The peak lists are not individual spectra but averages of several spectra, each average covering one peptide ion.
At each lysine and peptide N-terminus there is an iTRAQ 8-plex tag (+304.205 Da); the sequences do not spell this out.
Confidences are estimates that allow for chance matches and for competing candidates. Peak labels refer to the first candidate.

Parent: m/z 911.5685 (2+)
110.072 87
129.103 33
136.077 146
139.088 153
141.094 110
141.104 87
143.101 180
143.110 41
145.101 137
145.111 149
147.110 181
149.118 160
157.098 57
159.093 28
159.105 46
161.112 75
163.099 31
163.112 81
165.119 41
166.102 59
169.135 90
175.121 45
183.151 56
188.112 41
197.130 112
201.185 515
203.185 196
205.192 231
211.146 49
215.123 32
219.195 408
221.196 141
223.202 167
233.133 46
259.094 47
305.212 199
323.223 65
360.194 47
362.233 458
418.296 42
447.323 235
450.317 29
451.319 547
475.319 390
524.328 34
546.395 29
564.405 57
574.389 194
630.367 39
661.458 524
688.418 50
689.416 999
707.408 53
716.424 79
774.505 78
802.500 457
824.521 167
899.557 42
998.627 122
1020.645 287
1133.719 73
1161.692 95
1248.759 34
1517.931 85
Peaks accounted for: {"451.319": "y1+", "564.405": "y2+", "661.458": "y3+", "824.521": "y4+", "1020.645": "y6+", "1133.719": "y7+", "1248.759": "y8+", "362.233": "b1+", "475.319": "b2+", "574.389": "b3+", "689.416": "b4+", "802.500": "b5+", "899.557": "b6+", "998.627": "b7+", "1161.692": "b8+", "447.323": "a2+", "546.395": "a3+", "774.505": "a5+", "169.135": "internal-PV-CO", "183.151": "internal-IP-CO", "197.130": "internal-PV", "211.146": "internal-IP", "360.194": "internal-PVY", "136.077": "Y immonium", "305.212": "cleaved tag"}
Best match: GIVDIPVYPLK, probability 0.99
PTMs: only the fixed ones | Elemental formula: C73[13C]14H144N18[15N]2O21 | Theoretical neutral mass: 1821.1225 Da | Matched intensity: 57% | Protein match: D-amino acid dehydrogenase (dadA, P0A6J5) | Organism: Escherichia coli

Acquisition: Sample species: Escherichia coli. MS/MS fragmentation: HCD.